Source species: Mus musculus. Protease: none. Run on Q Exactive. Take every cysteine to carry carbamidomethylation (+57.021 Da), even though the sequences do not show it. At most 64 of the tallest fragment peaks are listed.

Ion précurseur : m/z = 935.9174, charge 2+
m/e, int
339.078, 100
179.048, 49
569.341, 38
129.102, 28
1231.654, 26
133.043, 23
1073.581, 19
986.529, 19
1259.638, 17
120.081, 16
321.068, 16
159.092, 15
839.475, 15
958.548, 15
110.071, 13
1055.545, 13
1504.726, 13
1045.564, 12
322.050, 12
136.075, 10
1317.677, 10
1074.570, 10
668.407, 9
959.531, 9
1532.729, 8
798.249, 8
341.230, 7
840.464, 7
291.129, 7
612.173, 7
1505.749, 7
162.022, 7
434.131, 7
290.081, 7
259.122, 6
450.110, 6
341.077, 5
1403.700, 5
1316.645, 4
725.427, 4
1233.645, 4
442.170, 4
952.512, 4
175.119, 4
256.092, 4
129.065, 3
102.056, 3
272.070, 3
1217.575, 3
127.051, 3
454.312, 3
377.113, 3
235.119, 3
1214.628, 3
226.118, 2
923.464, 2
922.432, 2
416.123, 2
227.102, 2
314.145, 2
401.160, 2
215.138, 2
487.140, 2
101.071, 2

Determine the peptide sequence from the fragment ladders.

The 2+ precursor ion, m/z 935.9174, has neutral mass 1869.820 Da.

Beginning at water plus a proton (19.018), read the y ions from the C-terminus:
y1 179.048: +160.030 = C(+57.02)
y2 339.078: +160.030 = C(+57.02)
y ion 612.173: +273.095 = a gap, perhaps C(+57.02) + L/I, or S + W
y ion 798.249: +186.076 = W
Whole peptide (MH+) minus the last y ion: 1072.58 = a gap of unknown composition

For the b series, read from the N-terminus and start from a proton (1.007):
b ion 341.230: +340.223 = a gap of unknown composition
b ion 454.312: +113.082 = L/I
b ion 569.341: +115.029 = D
b ion 668.407: +99.066 = V
b ion 725.427: +57.020 = G
b ion 839.475: +114.048 = N
b ion 986.529: +147.054 = F
b ion 1073.581: +87.052 = S
b ion 1403.700: +330.119 = a gap of unknown composition
b ion 1532.729: +129.029 = E
Last b -> MH+ - H2O (whole peptide): 320.09 = a gap of unknown composition

Between the cleavages of b 1403.700 and y 612.173, by the precursor mass: 144.04 = a gap, perhaps G + S

Partial sequence: [340.223]LDVGNFSW[144.04]ECC. Mass does not tell L from I, so L stands for either.

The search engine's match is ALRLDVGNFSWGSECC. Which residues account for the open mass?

- ALR: calculated 340.222, observed 340.223
- GS: calculated 144.053, observed 144.04
The peptide's calculated mass is 1869.814 Da.

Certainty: 99%
Marked peaks: 102.056 = E immonium; 120.081 = F immonium; 133.043 = C(cam) immonium; 159.092 = W immonium; 179.048 = y1; 272.070 = int(EC-H2O); 290.081 = int(EC); 321.068 = y2-H2O; 339.078 = y2; 341.230 = b3; 377.113 = int(SEC); 434.131 = int(GSEC); 450.110 = y3-H2O; 454.312 = b4; 569.341 = b5; 612.173 = y5; 668.407 = b6; 725.427 = b7; 798.249 = y6; 839.475 = b8; 958.548 = a9; 986.529 = b9; 1055.545 = b10-H2O; 1073.581 = b10; 1231.654 = a11; 1259.638 = b11; 1403.700 = b13; 1532.729 = b14